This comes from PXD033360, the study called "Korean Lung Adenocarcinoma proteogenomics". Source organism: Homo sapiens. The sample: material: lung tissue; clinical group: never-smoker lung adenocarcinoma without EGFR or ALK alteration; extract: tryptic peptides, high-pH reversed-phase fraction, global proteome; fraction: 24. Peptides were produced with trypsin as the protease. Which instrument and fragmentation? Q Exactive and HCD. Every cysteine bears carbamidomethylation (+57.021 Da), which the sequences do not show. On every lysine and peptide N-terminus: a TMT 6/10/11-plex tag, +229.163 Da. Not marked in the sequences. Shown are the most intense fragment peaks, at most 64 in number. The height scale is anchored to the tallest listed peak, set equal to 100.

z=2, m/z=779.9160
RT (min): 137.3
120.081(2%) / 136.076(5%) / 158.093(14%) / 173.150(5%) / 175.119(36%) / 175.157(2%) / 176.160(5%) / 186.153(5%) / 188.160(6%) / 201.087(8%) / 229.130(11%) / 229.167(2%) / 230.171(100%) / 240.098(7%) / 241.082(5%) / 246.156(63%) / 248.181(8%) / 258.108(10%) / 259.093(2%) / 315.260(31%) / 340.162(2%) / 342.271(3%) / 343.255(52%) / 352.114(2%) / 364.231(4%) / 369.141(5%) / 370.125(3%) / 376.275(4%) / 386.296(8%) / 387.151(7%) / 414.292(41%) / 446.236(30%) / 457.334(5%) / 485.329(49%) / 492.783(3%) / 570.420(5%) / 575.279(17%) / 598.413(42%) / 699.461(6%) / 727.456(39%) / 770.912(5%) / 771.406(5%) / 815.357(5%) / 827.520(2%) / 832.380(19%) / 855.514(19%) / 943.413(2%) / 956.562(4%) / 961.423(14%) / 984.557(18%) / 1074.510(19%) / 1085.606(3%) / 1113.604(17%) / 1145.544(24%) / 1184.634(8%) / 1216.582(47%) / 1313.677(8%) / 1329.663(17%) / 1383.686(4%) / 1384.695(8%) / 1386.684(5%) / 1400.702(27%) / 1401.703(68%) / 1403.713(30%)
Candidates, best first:
- LAALEQEEAEAR, 99%
Modifications: only the fixed ones | Elemental formula: C63[13C]4H112N17[15N]O24 | Mass error: -1.7 ppm | Explained intensity: 79% | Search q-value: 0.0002 | From protein: Periplakin (PPL, O60437) | Location: 1427-1438 | Protein's organism: Homo sapiens
Assignments: [(158.093, "y1-NH3"), (175.119, "y1"), (201.087, "int(EA)"), (229.130, "y2-NH3"), (230.171, "tag ion"), (240.098, "int(EQ-H2O)"), (241.082, "int(EE-H2O)"), (246.156, "y2"), (258.108, "int(EQ)"), (259.093, "int(EE)"), (315.260, "a1"), (343.255, "b1"), (369.141, "int(EQE-H2O)"), (386.296, "a2"), (387.151, "int(EQE)"), (414.292, "b2"), (446.236, "y4"), (457.334, "a3"), (485.329, "b3"), (570.420, "a4"), (575.279, "y5"), (598.413, "b4"), (699.461, "a5"), (727.456, "b5"), (770.912, "precursor-H2O++"), (771.406, "precursor-NH3++"), (815.357, "y7-NH3"), (827.520, "a6"), (832.380, "y7"), (855.514, "b6"), (943.413, "y8-H2O"), (956.562, "a7"), (961.423, "y8"), (984.557, "b7"), (1074.510, "y9"), (1085.606, "a8"), (1113.604, "b8"), (1145.544, "y10"), (1184.634, "b9"), (1216.582, "y11"), (1313.677, "b10")]